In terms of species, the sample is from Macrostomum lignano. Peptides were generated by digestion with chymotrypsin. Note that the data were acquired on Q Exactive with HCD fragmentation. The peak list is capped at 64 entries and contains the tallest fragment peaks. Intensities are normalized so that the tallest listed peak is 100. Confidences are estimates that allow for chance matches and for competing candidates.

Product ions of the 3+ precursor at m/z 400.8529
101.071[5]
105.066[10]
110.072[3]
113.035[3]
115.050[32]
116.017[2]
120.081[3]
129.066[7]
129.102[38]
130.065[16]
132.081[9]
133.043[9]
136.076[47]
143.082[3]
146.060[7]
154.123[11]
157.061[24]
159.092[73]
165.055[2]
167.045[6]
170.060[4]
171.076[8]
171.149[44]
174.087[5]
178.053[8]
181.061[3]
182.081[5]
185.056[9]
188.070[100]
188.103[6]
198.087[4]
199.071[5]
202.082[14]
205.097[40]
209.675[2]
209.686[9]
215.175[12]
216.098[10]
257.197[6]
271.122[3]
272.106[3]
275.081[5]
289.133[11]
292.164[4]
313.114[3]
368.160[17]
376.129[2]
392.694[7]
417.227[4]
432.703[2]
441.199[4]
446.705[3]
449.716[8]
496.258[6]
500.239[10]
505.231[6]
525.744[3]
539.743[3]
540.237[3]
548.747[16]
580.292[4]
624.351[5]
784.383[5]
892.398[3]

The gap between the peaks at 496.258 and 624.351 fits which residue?
With a residue mass of 128.095, lysine (K) matches the gap of 128.093.

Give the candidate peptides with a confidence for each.
SNTNC[Carbamidomethyl]KKYW (99%)

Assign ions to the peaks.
[(133.043, "immonium C(cam)"), (136.076, "immonium Y"), (159.092, "immonium W"), (174.087, "a2"), (185.056, "b2-NH3"), (202.082, "b2"), (205.097, "y1"), (368.160, "y2"), (376.129, "internal-TNC[Carbamidomethyl]"), (392.694, "y5^2"), (417.227, "internal-C[Carbamidomethyl]KK"), (441.199, "y6-NH3^2"), (449.716, "y6^2"), (496.258, "y3"), (500.239, "y7^2"), (548.747, "y8-NH3^2"), (580.292, "internal-C[Carbamidomethyl]KKY"), (624.351, "y4"), (784.383, "y5")]

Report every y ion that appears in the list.
y1, y2, y3, y4, y5, y6 and y7.

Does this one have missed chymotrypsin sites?
The number of missed sites is 1: after Y8.